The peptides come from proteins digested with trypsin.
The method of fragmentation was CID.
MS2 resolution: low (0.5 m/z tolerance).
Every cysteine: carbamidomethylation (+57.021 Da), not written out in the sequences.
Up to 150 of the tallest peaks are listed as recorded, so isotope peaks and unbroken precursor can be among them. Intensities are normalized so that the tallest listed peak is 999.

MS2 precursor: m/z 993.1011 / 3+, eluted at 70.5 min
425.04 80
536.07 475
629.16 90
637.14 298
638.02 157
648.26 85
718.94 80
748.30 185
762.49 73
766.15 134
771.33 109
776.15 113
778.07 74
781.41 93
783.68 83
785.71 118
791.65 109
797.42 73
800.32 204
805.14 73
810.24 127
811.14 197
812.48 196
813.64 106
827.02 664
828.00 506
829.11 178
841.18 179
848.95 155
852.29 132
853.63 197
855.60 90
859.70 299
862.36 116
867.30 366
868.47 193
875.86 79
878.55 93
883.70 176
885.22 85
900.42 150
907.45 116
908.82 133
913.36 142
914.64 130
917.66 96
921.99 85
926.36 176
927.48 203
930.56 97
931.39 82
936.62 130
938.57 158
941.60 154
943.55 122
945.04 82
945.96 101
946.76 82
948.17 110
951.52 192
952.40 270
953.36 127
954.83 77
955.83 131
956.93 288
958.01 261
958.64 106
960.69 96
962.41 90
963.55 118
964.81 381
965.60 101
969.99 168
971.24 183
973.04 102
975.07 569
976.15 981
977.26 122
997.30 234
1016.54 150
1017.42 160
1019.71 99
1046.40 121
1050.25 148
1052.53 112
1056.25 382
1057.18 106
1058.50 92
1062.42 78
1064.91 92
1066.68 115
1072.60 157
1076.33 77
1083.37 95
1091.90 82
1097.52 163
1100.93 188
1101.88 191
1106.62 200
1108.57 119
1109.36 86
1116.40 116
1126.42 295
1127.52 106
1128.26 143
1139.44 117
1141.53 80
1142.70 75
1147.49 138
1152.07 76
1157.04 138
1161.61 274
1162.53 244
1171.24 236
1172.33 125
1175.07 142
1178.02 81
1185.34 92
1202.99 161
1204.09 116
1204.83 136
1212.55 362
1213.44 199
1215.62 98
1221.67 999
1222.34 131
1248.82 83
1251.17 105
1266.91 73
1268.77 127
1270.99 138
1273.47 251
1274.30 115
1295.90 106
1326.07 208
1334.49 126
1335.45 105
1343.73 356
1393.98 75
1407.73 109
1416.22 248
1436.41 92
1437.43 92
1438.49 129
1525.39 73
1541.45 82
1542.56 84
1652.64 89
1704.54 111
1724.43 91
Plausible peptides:
1) YQEDFENMKDQIYFMQTETPEYK	0.99
Modified residues: none; Calculated mass: 2976.2834 Da; Error: -0.6 ppm; Share of listed intensity explained: 22%; Bonds covered: 9 of 22; Precursor neutral mass: 2976.281 Da
Fragment annotation: b4 or y4 (536.07); y5 or y10^2 (637.14); y11^2 (718.94); b12^2 (771.33); y7 (867.30); y7 isotope (868.47); b14^2 or b7 (926.36); b16^2 (1056.25); y17^2 (1083.37); b17^2 (1106.62); y9 (1126.42); y9 isotope (1127.52); b9 (1185.34); b19-H2O^2 or y19-H2O^2 (1212.55); y19^2 or b19^2 (1221.67); y10 (1273.47); y10 isotope (1274.30); b21^2 or y21-H2O^2 (1334.49); y21^2 (1343.73); b22^2 (1416.22); b13 (1704.54)